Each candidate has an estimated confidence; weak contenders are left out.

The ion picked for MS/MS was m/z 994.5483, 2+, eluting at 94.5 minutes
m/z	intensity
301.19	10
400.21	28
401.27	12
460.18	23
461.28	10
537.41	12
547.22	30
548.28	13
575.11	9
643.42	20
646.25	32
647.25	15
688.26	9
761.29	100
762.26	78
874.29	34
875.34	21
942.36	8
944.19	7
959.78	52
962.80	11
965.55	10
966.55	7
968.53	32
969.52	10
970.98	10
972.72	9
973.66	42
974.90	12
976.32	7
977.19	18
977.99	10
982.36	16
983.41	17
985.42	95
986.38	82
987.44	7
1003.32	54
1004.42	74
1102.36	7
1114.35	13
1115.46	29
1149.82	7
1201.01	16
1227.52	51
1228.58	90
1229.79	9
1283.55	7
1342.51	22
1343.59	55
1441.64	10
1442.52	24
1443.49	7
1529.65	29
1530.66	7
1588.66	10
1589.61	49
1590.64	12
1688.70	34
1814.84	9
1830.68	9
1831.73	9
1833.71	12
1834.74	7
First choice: (tmt)-AVFVDLEPTVIDE(cam)VR, probability 60%; or (tmt)-AVFVDLEPTVID(cam)EVR, probability 10%
The peaks do not settle the modification site.
Observed mass: 1987.082 Da
Peak identities, taking the likeliest candidate: 460.18 = y3 | 575.11 = y4 | 688.26 = y5 | 1114.35 = y9 | 1227.52 = y10 | 1342.51 = y11 | 1441.64 = y12 | 1588.66 = y13 | 301.19 = b1 | 400.21 = b2 | 547.22 = b3 | 646.25 = b4 | 761.29 = b5 | 874.29 = b6 | 1003.32 = b7 | 1283.55 = b10-NH3 | 548.28 = b3 isotope | 647.25 = b4 isotope | 875.34 = b6 isotope

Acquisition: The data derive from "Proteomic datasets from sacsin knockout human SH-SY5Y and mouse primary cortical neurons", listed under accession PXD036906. The sample originates from Mus musculus. For digestion, trypsin was used. Fragmented using CID. The fragment scans are low resolution (about ±0.5 m/z).